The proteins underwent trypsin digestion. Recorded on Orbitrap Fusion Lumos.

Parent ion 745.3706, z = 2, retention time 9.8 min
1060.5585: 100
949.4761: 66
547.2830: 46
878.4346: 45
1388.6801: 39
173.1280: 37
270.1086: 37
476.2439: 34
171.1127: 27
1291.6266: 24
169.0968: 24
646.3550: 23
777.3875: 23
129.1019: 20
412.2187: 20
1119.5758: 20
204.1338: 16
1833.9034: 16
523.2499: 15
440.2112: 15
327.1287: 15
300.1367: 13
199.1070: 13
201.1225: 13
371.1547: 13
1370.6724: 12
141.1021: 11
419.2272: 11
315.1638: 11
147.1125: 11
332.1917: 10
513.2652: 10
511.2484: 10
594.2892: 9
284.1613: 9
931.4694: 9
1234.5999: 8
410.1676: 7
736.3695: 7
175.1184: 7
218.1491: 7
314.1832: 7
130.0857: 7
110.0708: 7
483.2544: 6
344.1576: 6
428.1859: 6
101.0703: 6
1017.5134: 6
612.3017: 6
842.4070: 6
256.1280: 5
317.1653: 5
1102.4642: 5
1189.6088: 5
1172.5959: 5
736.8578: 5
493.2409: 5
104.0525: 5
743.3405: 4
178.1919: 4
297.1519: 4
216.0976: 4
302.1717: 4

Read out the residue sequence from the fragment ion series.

With a charge of 2+, the precursor at m/z 745.3706 amounts to 1488.727 Da as a neutral molecule.

We read the y series from the C-terminus, starting from water plus a proton (19.018):
y1 147.1125: +128.0947 = K
y2 204.1338: +57.0213 = G
y3 332.1917: +128.0579 = Q
y4 419.2272: +87.0355 = S
y5 476.2439: +57.0167 = G
y6 547.2830: +71.0391 = A
y7 646.3550: +99.0720 = V
y8 777.3875: +131.0325 = M
y9 878.4346: +101.0471 = T
y10 949.4761: +71.0415 = A
y12 1119.5758: +170.0997 = possibly A + V, or G + L/I (order not shown)
y13 1234.5999: +115.0241 = D
y14 1291.6266: +57.0267 = G
y15 1388.6801: +97.0535 = P
From the end of the y ladder to the whole peptide (MH+): 101.05 = T

b series, read from the N-terminus, starting from a proton (1.007):
b2 199.1070: +198.0997 = possibly P + T (order not shown)
b3 256.1280: +57.0210 = G
b4 371.1547: +115.0267 = D
b(n) 612.3017: +241.1470 = possibly L/I + Q (order not shown)

So far the sequence reads TPGD<170.0997>ATMVAGSQGK, with masses in place of the unread parts.

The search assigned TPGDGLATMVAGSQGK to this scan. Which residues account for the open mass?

170.0997: GL, 170.106 by calculation
Whole peptide: calculated 1488.724 Da, measured 1488.727.

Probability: 99%
Interpreted peaks: [(147.1125, "y1"), (204.1338, "y2"), (332.1917, "y3"), (419.2272, "y4"), (476.2439, "y5"), (547.2830, "y6"), (646.3550, "y7"), (777.3875, "y8"), (878.4346, "y9"), (949.4761, "y10"), (1119.5758, "y12"), (1234.5999, "y13"), (1291.6266, "y14"), (1388.6801, "y15"), (199.1070, "b2"), (256.1280, "b3"), (371.1547, "b4"), (612.3017, "b7"), (129.1019, "y1-H2O"), (130.0857, "y1-NH3"), (314.1832, "y3-H2O"), (315.1638, "y3-NH3"), (931.4694, "y10-H2O"), (1370.6724, "y15-H2O"), (410.1676, "b5-H2O"), (523.2499, "b6-H2O"), (594.2892, "b7-H2O"), (171.1127, "a2"), (736.3695, "precursor-H2O²⁺"), (736.8578, "precursor-NH3²⁺"), (216.0976, "int(SQ)"), (270.1086, "int(PGD)"), (327.1287, "int(PGDG)"), (344.1576, "int(AGSQ)"), (440.2112, "int(PGDGL)"), (511.2484, "int(PGDGLA)"), (101.0703, "Q immonium"), (104.0525, "M immonium")]